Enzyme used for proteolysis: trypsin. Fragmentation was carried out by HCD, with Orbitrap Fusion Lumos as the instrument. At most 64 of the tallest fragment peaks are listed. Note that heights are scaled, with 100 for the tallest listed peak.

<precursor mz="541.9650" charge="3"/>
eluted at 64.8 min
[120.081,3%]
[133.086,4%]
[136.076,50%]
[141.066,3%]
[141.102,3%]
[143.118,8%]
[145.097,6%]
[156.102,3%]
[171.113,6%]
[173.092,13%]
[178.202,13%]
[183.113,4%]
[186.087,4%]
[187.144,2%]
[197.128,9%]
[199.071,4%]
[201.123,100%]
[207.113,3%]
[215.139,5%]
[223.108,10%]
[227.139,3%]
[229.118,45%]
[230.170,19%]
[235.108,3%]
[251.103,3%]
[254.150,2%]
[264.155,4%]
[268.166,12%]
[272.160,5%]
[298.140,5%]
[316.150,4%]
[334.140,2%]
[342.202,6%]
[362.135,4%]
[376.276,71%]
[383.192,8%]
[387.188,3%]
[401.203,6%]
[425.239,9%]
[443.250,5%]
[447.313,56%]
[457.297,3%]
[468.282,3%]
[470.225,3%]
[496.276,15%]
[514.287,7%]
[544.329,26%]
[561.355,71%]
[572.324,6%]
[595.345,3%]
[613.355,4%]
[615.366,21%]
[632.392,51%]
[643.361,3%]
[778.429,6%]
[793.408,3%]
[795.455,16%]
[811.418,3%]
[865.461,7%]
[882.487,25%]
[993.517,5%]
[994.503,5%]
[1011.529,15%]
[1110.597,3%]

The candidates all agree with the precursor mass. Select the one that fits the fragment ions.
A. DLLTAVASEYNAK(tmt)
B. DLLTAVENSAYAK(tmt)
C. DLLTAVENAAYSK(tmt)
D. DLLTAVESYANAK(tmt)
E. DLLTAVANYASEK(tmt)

Answer: D
Matched b and y ion counts: 10 for A, 10 for B, 9 for C, 13 for D and 8 for E.

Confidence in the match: secure
Identified fragments: 376.276 y1 +K(tmt); 447.313 y2 +A; 561.355 y3 +N; 632.392 y4 +A; 795.455 y5 +Y; 882.487 y6 +S; 1011.529 y7 +E; 1110.597 y8 +V; 229.118 b2 +DL; 342.202 b3 +L; 443.250 b4 +T; 514.287 b5 +A; 613.355 b6 +V; 544.329 y3-NH3; 615.366 y4-NH3; 778.429 y5-NH3; 865.461 y6-NH3; 993.517 y7-H2O; 994.503 y7-NH3; 425.239 b4-H2O; 496.276 b5-H2O; 595.345 b6-H2O; 811.418 b8-H2O; 201.123 a2; 143.118 int. AV-CO; 145.097 int. TA-CO; 171.113 int. AV; 173.092 int. TA; 186.087 int. AN; 187.144 int. LT-CO; 197.128 int. LT-H2O; 207.113 int. YA-CO; 215.139 int. LT; 223.108 int. SY-CO; 235.108 int. YA; 251.103 int. SY; 254.150 int. TAV-H2O; 272.160 int. TAV; 298.140 int. VES-H2O; 316.150 int. VES; 387.188 int. AVES; 401.203 int. TAVE; 136.076 Y immonium; 230.170 whole tag